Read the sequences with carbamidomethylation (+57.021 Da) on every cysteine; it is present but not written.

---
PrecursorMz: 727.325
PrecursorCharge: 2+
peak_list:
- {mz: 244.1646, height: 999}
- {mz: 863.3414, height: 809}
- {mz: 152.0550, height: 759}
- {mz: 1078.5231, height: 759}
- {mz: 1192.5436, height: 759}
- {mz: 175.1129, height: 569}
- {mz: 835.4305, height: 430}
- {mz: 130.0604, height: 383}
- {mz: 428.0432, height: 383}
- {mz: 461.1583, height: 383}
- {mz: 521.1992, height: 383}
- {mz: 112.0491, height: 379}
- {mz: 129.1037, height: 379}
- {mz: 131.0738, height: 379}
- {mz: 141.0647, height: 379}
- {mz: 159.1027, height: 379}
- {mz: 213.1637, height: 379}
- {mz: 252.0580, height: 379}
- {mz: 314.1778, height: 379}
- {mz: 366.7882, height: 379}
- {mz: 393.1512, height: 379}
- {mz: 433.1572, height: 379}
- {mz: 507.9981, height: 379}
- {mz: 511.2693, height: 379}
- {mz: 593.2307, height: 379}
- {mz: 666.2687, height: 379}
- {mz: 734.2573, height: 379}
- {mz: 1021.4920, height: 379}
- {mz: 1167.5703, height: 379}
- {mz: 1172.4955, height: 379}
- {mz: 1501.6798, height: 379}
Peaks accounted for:
  244.1646 y2
  835.4305 y7
  1021.4920 y8
  1078.5231 y9
  1192.5436 y10
  433.1572 b4
  734.2573 b6
  129.1037 y1-18
Best match: M(ox)NNGWDEFSIPK [99%]
Elemental formula: C64H92N16O21S; Calculated mass: 1452.6344 Da; Bond coverage: 6 of 11; Protein match: Class B acid phosphatase (aphA, P0AE22); Residues: 105-116; Protein's organism: Escherichia coli; Observed mass: 1452.635 Da; Order not fixed by the main ion series: M1-N2, E7-I10, P11-K12

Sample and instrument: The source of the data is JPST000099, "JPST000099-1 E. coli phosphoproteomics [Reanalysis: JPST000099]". The specimen is from Escherichia coli. Sample conditions: extract: phosphopeptide enrichment. Digestion protease: trypsin. For these measurements the instrument was TripleTOF 5600.